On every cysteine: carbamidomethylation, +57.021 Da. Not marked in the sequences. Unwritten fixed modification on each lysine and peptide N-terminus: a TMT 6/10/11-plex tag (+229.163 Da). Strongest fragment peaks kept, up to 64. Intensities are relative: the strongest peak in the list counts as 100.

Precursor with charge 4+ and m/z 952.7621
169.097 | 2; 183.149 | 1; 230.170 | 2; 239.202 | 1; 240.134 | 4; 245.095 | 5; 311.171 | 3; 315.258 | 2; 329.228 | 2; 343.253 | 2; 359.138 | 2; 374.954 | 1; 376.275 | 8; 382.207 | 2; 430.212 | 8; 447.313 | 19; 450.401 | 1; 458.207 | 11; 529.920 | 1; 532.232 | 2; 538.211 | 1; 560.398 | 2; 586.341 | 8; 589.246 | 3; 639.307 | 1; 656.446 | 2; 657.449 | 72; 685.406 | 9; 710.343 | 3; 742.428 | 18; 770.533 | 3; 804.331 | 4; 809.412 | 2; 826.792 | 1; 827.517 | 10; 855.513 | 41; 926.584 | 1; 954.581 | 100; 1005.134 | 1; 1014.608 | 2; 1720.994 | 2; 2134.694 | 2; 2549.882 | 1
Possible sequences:
1. IQDVGLVPMGGVM(+15.99)SGAVPAAAAQEAVEEDIPIAK: about even, 45%
2. IQDVGLVPM(+15.99)GGVMSGAVPAAAAQEAVEEDIPIAK: about even, 45%
Measured neutral mass: 3807.019 Da
Fragment ions for the leading candidate: 376.275 (y1), 447.313 (y2), 560.398 (y3), 657.449 (y4), 329.228 (y4++), 770.533 (y5), 1014.608 (y7), 343.253 (b1), 586.341 (b3), 685.406 (b4), 742.428 (b5), 855.513 (b6), 954.581 (b7), 315.258 (a1), 827.517 (a6), 926.584 (a7), 169.097 (int(PA)), 240.134 (int(PAA)), 311.171 (int(PAAA)), 382.207 (int(PAAAA)), 589.246 (int(PMGGVM(+15.99))), 230.170 (cleaved tag)

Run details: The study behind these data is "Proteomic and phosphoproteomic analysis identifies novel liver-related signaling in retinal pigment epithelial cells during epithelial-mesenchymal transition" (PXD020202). Species: Homo sapiens. Conditions of this sample: strain: hiPSC-derived retinal pigment epithelium (from IMR-90 fibroblast iPSCs); material: cells. Cleavage enzyme: trypsin. The measurements were made on Q Exactive. Fragments with a clear isotope pattern were recalculated as singly charged ions.